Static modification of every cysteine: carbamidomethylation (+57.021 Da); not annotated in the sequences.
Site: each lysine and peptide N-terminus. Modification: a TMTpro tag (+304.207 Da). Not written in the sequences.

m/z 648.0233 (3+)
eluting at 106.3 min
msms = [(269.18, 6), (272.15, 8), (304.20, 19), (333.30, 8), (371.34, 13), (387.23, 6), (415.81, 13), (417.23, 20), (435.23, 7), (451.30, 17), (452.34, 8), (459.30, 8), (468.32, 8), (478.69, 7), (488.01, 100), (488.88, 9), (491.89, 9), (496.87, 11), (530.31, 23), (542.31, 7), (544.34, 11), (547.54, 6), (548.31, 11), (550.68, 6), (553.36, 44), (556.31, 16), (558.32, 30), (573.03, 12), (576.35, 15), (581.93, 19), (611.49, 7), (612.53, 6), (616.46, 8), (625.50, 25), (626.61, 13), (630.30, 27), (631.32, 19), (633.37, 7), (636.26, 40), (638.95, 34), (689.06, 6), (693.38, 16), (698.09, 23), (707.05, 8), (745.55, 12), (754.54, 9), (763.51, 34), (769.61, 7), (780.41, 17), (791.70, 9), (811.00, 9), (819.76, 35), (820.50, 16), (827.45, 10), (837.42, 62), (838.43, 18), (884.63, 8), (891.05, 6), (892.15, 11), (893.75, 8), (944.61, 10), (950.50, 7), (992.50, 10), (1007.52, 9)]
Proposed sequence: SIAGGTGSGLGSYLLER (prob. 99%)
Formula: C78[13C]7H141N21[15N]2O28; Precursor error: -0.6 ppm; Matched intensity: 61%; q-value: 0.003; Precursor neutral mass: 1941.048 Da; Cleavage: one end was not made by the enzyme; Order not shown by the fragments: S1-G4, G5-S8
Assigned peaks: 488.01 is b9-H2O^2+, 837.42 is y7, 553.36 is b10^2+, 819.76 is b15^2+, 763.51 is b14^2+, 558.32 is b3-H2O, 625.50 is b12^2+, 698.09 is b13-H2O^2+, 530.31 is y4, 417.23 is y3, 581.93 is b11^2+, 304.20 is y2, 838.43 is y7 13C, 780.41 is y6, 693.38 is y5, 576.35 is b3 or y11^2+, 573.03 is b11-H2O^2+, 496.87 is b9^2+, 544.34 is b10-H2O^2+, 992.50 is b9, 1007.52 is y9, 811.00 is b15-H2O^2+, 754.54 is b14-H2O^2+, 707.05 is b13^2+, 884.63 is b16^2+, 616.46 is b12-H2O^2+, 468.32 is b8^2+, 459.30 is b8-H2O^2+, 950.50 is y8, 633.37 is b4

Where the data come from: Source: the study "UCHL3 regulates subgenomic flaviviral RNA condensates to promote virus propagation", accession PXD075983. This sample is of Homo sapiens origin. Sample details: strain: HEK293; material: streptavidin pulldown of cell lysate; extract: biotinylated proteins (BASU proximity labelling, streptavidin enrichment); mixed conditions: ZIKV sfRNA-BoxB or control RNA motif, Zika virus or mock infection. Digest: trypsin. Tandem mass spectra were obtained on Q Exactive HF by means of CID fragmentation. MS2 resolution: low (0.5 m/z tolerance).